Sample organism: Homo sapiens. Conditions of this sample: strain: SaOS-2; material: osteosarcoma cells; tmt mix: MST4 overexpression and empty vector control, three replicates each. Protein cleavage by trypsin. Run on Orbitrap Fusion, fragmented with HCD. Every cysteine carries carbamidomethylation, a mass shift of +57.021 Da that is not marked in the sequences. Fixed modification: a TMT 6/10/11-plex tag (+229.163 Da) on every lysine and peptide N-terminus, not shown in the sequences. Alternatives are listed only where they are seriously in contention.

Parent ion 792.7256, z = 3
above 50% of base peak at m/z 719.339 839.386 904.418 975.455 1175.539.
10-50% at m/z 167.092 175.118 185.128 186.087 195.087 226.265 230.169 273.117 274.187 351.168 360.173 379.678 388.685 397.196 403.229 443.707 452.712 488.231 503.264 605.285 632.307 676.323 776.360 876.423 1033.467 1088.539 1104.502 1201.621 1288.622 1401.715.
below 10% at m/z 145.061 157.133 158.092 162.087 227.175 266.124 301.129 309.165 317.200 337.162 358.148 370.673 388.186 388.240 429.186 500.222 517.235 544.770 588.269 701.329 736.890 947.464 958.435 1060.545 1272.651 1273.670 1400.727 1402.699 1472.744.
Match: SADESGQALLAAGHYASDEVR (prob. 0.99)
Modified residues: only the fixed ones | Formula: C97[13C]4H159N28[15N]O37 | Precursor mass error: -0.3 ppm | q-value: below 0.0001 | Stretches of unproven order: S17-D18
Fragment annotation: 975.455 [b(8)], 1175.539 [y(11)], 904.418 [b(7)], 839.386 [y(7)], 719.339 [b(5)], 1033.467 [y(9)], 1104.502 [y(10)], 632.307 [b(4)], 676.323 [y(6)], 1088.539 [b(9)], 274.187 [y(2)], 1288.622 [y(12)], 776.360 [b(6)], 503.264 [b(3)], 403.229 [y(3)], 175.118 [y(1)], 186.087 [internal GQ], 195.087 [internal GH], 230.169 [whole tag], 1401.715 [y(13)], 876.423 [a(7)], 1201.621 [b(10)], 273.117 [internal SGQ], 605.285 [y(5)], 167.092 [internal GH-28], 185.128 [internal AL], 266.124 [internal AGH], 701.329 [b(5)-18], 947.464 [a(8)], 1272.651 [b(11)], 301.129 [internal HY], 1400.727 [b(13)], 337.162 [internal AAGH], 588.269 [y(11)(2+)], 358.148 [internal GHY], 1060.545 [a(9)], 317.200 [b(1)], 429.186 [internal AGHY], 958.435 [b(8)-17], 158.092 [y(1)-17], 145.061 [internal SG], 1472.744 [y(14)], 517.235 [y(9)(2+)], 157.133 [internal AL-28], 227.175 [internal LL], 388.240 [b(2)]